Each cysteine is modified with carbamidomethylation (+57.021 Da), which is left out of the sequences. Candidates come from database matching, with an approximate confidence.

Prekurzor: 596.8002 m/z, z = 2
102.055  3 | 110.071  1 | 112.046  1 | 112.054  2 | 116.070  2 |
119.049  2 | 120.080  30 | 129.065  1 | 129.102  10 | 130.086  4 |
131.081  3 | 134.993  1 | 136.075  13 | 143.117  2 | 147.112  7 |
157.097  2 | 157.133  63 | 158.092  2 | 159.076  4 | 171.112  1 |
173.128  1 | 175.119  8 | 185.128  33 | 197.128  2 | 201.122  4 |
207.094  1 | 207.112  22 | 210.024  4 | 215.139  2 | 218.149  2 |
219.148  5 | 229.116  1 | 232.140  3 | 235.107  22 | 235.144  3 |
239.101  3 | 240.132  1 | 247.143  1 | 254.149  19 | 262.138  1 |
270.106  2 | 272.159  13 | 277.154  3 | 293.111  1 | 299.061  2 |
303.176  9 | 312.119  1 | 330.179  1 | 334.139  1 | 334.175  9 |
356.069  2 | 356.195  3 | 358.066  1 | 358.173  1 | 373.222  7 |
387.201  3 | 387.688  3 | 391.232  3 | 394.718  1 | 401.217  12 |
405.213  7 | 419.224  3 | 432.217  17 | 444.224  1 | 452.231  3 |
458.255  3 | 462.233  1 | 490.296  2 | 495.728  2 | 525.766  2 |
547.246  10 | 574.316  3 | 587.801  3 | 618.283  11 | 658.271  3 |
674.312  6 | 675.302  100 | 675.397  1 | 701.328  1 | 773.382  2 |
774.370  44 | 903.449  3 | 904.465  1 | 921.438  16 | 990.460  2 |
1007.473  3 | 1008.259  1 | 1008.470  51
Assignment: AISFVGADQ(deam)AGR
How sure: 99%
Molecular formula: C51H81N15O18; Calculated mass: 1191.5884 Da; Share of listed intensity explained: 80%; Cleavages seen: 10 of 11; Protein: Probable methylmalonate-semialdehyde/malonate-semialdehyde dehydrogenase [acylating], mitochondrial (mmsdh, Q54I10); Residues: 246-257
Annotated peaks:
Imm-F: 120.080
int(GA): 129.065
int(VG-CO): 129.102
int(VG): 157.097
a2: 157.133
y1-NH3: 158.092
int(IS-CO): 173.128
y1: 175.119
b2: 185.128
int(IS): 201.122
int(SF-CO): 207.112
int(FV-CO): 219.148
y2: 232.140
int(SF): 235.107
int(FV): 247.143
b3-H2O: 254.149
b3: 272.159
y3: 303.176
int(SFV): 334.175
y8^2: 387.688
a4: 391.232
b4-H2O: 401.217
b4: 419.224
y4: 432.217
y10-H2O^2: 495.728
y5: 547.246
p-H2O^2: 587.801
y6: 618.283
y7-NH3: 658.271
y7: 675.302
y8: 774.370
y9: 921.438
y10-H2O: 990.460
y10: 1008.470

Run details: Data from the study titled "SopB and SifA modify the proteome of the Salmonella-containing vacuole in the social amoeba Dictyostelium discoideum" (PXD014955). The study's record names Dictyostelium discoideum and Salmonella enterica subsp. enterica serovar Typhimurium str. 14028S. Recorded for this sample: fraction: gel slice 5. Digested with trypsin. Fragmentation by HCD; spectra measured on Q Exactive.